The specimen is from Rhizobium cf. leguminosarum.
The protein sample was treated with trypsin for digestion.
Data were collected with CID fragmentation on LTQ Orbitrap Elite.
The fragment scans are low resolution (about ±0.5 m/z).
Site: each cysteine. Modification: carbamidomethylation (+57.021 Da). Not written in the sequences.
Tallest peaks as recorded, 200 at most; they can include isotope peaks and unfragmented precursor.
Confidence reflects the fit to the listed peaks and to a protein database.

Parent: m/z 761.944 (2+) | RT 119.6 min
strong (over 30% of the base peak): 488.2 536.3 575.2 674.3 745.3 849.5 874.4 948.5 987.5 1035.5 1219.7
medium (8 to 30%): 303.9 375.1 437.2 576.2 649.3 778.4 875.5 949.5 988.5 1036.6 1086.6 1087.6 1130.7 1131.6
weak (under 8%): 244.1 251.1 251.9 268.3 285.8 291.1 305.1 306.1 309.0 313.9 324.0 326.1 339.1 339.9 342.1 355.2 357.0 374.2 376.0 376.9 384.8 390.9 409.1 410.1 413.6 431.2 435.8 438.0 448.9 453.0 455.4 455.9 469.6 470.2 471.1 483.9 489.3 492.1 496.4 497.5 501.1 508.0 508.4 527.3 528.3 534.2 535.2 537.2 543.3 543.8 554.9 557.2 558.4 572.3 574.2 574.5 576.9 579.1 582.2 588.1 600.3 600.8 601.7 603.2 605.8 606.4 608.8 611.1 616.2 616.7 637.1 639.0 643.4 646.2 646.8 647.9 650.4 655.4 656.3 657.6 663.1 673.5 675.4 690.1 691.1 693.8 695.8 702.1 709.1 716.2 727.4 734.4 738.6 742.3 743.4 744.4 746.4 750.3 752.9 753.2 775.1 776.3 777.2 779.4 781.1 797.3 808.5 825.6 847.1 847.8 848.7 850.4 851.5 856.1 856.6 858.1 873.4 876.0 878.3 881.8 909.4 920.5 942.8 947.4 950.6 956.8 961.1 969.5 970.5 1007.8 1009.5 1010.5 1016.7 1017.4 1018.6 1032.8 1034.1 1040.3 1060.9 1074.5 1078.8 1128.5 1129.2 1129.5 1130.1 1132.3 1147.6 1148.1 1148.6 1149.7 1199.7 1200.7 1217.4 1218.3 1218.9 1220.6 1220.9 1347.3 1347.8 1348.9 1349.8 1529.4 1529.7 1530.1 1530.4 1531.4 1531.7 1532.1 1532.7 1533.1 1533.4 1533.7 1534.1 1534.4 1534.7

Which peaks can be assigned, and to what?
303.9 y2
375.1 y3
488.2 y4
575.2 y5
674.3 y6
745.3 y7
874.4 y8
987.5 y9
1086.6 y10
1199.7 y11
600.3 y11^2
324.0 b3
437.2 b4
536.3 b5
649.3 b6
778.4 b7
849.5 b8
948.5 b9
1035.5 b10
1148.6 b11
1219.7 b12
470.2 y4-18
557.2 y5-18
727.4 y7-18
969.5 y9-18
1130.7 b11-18
752.9 precursor-18^2
376.0 y3 iso1
438.0 b4 iso1
471.1 y4-18 iso1
489.3 y4 iso1
537.2 b5 iso1
576.2 y5 iso1
650.4 b6 iso1
675.4 y6 iso1
746.4 y7 iso1
779.4 b7 iso1
850.4 b8 iso1
875.5 y8 iso1
949.5 b9 iso1
988.5 y9 iso1
1036.6 b10 iso1
1087.6 y10 iso1
1149.7 b11 iso1
1200.7 y11 iso1
1220.6 b12 iso1

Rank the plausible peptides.
[-17.0265]-QLVIVLEAVSLAER
Probability correct: 0.99